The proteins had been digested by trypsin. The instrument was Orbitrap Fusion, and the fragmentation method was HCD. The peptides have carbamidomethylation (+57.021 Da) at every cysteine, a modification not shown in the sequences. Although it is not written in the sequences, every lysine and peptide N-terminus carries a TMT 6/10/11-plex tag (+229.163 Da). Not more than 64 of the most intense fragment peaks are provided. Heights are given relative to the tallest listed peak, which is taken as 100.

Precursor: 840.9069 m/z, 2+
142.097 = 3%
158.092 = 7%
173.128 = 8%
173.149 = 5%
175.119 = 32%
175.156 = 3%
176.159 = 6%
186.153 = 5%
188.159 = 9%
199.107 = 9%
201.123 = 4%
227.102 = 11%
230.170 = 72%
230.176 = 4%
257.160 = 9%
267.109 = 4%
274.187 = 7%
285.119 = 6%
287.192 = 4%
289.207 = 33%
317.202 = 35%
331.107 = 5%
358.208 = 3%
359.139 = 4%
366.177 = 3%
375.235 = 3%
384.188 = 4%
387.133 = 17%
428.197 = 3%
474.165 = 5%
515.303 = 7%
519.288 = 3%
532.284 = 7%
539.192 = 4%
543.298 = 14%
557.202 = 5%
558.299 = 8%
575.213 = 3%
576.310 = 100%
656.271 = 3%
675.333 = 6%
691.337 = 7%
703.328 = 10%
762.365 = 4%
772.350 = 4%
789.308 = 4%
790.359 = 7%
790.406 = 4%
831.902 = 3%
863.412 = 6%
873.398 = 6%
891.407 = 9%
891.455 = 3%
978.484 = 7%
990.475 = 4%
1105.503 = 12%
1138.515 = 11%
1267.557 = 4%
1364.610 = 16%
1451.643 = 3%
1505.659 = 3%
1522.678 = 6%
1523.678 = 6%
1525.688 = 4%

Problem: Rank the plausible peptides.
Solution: {"SPECSTVDGGSTVR": "near certain"}

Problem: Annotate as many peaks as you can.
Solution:
175.119  y1
274.187  y2
375.235  y3
519.288  y5
576.310  y6
691.337  y7
790.406  y8
891.455  y9
978.484  y10
1138.515  y11
1267.557  y12
1364.610  y13
317.202  b1
543.298  b3
703.328  b4
790.359  b5
891.407  b6
990.475  b7
1105.503  b8
158.092  y1-17
257.160  y2-17
358.208  y3-17
558.299  y6-18
772.350  b5-18
873.398  b6-18
289.207  a1
515.303  a3
675.333  a4
762.365  a5
863.412  a6
831.902  prec-18(2+)
173.128  TV-28 internal
199.107  PE-28 internal
201.123  TV internal
227.102  PE internal
387.133  PEC internal
474.165  PECS internal
575.213  PECST internal
230.170  whole tag

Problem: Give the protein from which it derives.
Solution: Protein phosphatase 1 regulatory subunit (Ppp1r12c, A0A0G2K4R1), residues 649 to 662.

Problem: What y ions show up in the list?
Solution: y1, y2, y3, y5, y6, y7, y8, y9, y10, y11, y12 and y13.

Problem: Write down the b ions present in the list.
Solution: b1, b3, b4, b5, b6, b7 and b8.